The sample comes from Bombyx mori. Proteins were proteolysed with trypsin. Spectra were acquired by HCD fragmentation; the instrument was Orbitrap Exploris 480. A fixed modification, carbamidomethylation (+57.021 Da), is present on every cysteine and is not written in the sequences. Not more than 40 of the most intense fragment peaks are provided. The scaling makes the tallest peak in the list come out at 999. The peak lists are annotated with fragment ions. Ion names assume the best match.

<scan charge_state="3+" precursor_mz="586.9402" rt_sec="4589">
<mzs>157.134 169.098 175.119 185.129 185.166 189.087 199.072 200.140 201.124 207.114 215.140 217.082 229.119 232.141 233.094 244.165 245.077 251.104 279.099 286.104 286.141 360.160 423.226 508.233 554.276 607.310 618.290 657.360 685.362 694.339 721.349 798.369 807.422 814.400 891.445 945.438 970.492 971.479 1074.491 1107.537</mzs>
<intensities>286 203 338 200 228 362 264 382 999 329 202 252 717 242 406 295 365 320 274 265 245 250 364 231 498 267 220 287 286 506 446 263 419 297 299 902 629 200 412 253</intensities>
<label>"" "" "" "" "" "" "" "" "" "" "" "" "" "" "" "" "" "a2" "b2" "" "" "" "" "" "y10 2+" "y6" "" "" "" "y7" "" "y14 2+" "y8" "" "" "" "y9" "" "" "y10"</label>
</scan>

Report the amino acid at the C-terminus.
K (lysine).

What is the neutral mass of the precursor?
From (m/z − 1.00728) × 3 we get 1757.799 Da.

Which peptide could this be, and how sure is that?
YDELMHYLSSNTGTK - 99%
Likely co-fragmented peptide: VEMEVYFEK (2+, m/z 587.28): b2 (229.119); b3 (360.160); y3 (423.226); y5 (685.362); y6 (814.400); y7 (945.438); y8 (1074.491)